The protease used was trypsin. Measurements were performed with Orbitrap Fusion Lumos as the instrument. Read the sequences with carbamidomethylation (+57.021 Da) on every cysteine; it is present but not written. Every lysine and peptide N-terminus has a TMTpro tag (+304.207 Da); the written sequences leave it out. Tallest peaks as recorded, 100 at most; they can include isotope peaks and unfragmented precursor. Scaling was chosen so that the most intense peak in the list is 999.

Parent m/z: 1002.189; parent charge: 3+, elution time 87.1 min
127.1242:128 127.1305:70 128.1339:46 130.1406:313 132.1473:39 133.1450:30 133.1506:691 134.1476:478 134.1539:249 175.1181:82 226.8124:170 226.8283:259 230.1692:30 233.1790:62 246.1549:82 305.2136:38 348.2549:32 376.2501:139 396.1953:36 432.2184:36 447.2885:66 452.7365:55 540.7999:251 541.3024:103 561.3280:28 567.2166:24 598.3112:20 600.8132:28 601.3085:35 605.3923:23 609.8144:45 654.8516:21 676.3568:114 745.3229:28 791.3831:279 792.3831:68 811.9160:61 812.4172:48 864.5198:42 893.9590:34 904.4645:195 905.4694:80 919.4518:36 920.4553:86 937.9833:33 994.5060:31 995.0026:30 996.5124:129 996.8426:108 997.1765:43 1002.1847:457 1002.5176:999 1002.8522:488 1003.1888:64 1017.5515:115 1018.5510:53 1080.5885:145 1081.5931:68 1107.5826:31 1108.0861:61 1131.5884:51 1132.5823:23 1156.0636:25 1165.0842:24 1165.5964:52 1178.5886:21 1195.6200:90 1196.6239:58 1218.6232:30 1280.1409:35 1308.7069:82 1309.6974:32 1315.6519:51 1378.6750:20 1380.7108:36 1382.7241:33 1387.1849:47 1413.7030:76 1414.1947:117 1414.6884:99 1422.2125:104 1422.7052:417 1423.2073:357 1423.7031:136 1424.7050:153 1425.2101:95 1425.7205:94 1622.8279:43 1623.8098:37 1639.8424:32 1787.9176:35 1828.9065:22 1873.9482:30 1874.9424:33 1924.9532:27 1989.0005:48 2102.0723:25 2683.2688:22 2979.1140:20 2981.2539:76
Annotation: 127.1242 [tag reporter] | 127.1305 [tag reporter] | 128.1339 [tag reporter] | 130.1406 [tag reporter] | 132.1473 [tag reporter] | 133.1450 [tag reporter] | 133.1506 [tag reporter] | 134.1476 [tag reporter] | 134.1539 [tag reporter] | 175.1181 [y1] | 246.1549 [y2] | 305.2136 [intact tag] | 348.2549 [a1] | 376.2501 [b1] | 432.2184 [y4] | 447.2885 [b2] | 540.7999 [y7²⁺] | 541.3024 [y7²⁺ isotope] | 561.3280 [b3] | 567.2166 [int. NSFW(+31.99)] | 598.3112 [y8²⁺] | 654.8516 [y9²⁺] | 676.3568 [b4] | 791.3831 [b5] | 792.3831 [b5 isotope] | 811.9160 [y11-NH3²⁺] | 812.4172 [y11-NH3²⁺ isotope] | 864.5198 [y5] | 893.9590 [y12²⁺] | 904.4645 [b6] | 905.4694 [b6 isotope] | 994.5060 [y14²⁺] | 995.0026 [y14²⁺ isotope] | 996.5124 [parent-NH3³⁺] | 996.8426 [parent-NH3³⁺ isotope] | 997.1765 [parent-NH3³⁺ 2nd isotope] | 1002.1847 [parent³⁺] | 1002.5176 [parent³⁺ isotope] | 1002.8522 [parent³⁺ 2nd isotope] | 1003.1888 [parent³⁺ 3rd isotope] | 1017.5515 [b7] | 1018.5510 [b7 isotope] | 1080.5885 [y7] | 1081.5931 [y7 isotope] | 1107.5826 [y16²⁺] | 1108.0861 [y16²⁺ isotope] | 1131.5884 [b8] | 1132.5823 [b8 isotope] | 1165.0842 [y17²⁺] | 1178.5886 [y8-NH3] | 1195.6200 [y8] | 1196.6239 [y8 isotope] | 1218.6232 [b9] | 1308.7069 [y9] | 1622.8279 [y11-NH3] | 1639.8424 [y11] | 1873.9482 [y13] | 1874.9424 [y13 isotope] | 1924.9532 [b14]
Proposed peptides: {"AANDDLLNSFW(+31.99)LLDSEKGEAR": "fairly high"}
Mods: dioxidation on W11 | Monoisotopic mass: 3003.5435 Da | Explained intensity: 69% | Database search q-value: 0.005 | Order not shown by the fragments: W11-L12, S15-E16, G18-E19